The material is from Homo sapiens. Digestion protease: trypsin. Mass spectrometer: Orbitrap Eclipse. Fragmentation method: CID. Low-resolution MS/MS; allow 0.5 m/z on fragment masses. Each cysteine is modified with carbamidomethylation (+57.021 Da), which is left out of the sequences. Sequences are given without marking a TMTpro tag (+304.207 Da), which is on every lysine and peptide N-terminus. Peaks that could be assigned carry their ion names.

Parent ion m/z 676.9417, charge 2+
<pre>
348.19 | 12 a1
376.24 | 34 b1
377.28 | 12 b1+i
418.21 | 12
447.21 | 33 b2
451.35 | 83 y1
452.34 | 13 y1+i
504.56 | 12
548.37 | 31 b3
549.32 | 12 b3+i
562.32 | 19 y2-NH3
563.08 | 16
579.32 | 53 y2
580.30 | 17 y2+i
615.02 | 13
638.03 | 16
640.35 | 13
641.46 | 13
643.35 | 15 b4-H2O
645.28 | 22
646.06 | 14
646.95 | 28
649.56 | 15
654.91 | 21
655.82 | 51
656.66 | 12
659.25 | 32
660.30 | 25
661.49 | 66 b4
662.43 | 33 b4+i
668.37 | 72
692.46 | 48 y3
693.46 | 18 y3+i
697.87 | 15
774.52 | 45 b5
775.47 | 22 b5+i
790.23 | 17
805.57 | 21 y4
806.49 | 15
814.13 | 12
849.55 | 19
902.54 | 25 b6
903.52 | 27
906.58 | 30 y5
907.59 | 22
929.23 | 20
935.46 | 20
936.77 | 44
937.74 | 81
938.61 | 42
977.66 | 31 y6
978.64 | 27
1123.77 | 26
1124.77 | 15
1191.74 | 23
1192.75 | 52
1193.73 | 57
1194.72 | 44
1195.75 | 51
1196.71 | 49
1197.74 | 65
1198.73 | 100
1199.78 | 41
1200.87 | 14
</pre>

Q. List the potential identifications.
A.
#1 AATIIQK 99%

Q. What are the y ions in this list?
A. y1, y2, y3, y4, y5 and y6.